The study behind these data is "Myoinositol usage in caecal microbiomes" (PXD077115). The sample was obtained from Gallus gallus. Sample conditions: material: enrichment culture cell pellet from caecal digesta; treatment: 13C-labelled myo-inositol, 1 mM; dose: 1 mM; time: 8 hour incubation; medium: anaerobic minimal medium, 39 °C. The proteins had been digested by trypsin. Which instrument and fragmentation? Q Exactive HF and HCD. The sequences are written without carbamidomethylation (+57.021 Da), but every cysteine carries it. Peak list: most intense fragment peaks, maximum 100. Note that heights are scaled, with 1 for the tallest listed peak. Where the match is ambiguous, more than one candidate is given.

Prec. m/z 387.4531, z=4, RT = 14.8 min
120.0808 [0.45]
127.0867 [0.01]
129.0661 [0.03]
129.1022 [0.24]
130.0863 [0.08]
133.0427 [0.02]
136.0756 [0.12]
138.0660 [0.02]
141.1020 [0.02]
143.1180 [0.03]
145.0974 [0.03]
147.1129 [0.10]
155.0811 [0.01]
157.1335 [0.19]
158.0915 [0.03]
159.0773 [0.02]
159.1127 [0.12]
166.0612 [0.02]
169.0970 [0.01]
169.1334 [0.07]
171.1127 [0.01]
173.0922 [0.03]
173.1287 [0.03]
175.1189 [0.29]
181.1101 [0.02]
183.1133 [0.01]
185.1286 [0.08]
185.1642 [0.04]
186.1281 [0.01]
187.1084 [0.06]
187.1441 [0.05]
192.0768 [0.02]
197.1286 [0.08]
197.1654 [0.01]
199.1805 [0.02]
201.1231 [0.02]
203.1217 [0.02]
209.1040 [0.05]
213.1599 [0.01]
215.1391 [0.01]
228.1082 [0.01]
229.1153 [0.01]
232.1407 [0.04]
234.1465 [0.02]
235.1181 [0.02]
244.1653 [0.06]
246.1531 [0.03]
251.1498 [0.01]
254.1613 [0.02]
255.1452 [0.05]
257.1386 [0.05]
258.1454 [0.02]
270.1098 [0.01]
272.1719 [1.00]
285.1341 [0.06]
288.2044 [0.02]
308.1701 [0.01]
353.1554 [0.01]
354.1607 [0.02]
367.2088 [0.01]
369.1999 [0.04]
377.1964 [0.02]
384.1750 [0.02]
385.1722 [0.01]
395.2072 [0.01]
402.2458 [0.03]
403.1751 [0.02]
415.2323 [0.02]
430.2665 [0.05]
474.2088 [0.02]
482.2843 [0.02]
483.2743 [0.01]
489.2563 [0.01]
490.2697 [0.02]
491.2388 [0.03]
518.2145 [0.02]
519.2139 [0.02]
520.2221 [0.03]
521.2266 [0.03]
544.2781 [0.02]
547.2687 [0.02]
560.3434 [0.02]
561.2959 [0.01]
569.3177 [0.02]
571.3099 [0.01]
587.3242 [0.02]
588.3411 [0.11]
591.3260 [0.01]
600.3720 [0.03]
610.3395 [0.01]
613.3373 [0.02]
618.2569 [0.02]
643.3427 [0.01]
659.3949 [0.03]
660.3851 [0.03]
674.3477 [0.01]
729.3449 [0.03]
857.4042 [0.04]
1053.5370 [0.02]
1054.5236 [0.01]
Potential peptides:
1. VSVAHPVQCSLHGR, probability 90%
Elemental formula: C65H107N23O19S; Calculated monoisotopic mass: 1545.7834 Da; Intensity explained: 15%; Protein: Unconventional myosin-Id (MYO1D, A0A8V0ZQP1); Position in protein: 976-989; Species: Gallus gallus
Annotated peaks: 175.12 [y1 +R] | 232.14 [y2 +G] | 369.20 [y3 +H] | 482.28 [y4 +L] | 569.32 [y5 +S] | 729.34 [y6 +C] | 857.40 [y7 +Q] | 1053.54 [y9 +PV] | 187.11 [b2 +VS] | 591.33 [b6] | 158.09 [y1-NH3] | 169.10 [b2-H2O] | 159.11 [a2] | 133.04 [C(cam) immonium]